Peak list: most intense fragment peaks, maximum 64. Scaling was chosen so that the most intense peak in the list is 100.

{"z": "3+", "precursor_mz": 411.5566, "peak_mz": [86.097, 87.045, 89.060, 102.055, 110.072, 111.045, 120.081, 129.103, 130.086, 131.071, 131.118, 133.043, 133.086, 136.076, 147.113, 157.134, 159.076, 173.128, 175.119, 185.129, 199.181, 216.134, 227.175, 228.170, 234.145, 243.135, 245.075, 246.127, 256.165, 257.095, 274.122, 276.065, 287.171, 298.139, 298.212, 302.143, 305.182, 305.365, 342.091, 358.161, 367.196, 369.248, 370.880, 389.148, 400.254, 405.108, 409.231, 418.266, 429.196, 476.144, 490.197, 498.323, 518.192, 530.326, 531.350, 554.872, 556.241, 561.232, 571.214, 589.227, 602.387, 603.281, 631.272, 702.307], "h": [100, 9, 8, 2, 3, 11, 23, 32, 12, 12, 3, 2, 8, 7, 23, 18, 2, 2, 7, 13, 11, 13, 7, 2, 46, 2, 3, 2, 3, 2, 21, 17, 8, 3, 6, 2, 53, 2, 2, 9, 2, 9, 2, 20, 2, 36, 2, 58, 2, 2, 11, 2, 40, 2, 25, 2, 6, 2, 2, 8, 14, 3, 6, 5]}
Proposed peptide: IC[Carbamidomethyl]DEIAIIASK (confident, 99%)
Modified residues: carbamidomethylation on C2 | Elemental formula: C53H93N13O18S | Calculated mass: 1231.6482 Da | Matched intensity: 82% | Bond coverage: 9 of 10 | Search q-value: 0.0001 | Precursor neutral mass: 1231.648 Da | Order not fixed by the main ion series: I1-C2
Identified fragments:
86.097  immonium L/I
102.055  immonium E
129.103  y1-H2O+
130.086  y1-NH3+
133.043  immonium C(cam)
147.113  y1+
157.134  internal IA-CO
159.076  internal AS
185.129  internal IA
199.181  internal II-CO
216.134  y2-H2O+
227.175  internal II
234.145  y2+
243.135  internal EI
245.075  internal DE
246.127  a2+
274.122  b2+
276.065  internal C[Carbamidomethyl]D
287.171  y3-H2O+
298.212  internal IAI
305.182  y3+
358.161  internal DEI
369.248  internal AIIA
389.148  b3+
400.254  y4-H2O+
405.108  internal C[Carbamidomethyl]DE
418.266  y4+
429.196  internal DEIA
490.197  a4+
518.192  b4+
531.350  y5+
602.387  y6+
603.281  a5+
631.272  b5+
702.307  b6+

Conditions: Sample: Verticillium dahliae JR2. enzyme=trypsin. MS/MS acquired on Q Exactive HF. Fragment m/z values are singly charged equivalents where a charge could be assigned, and as recorded otherwise.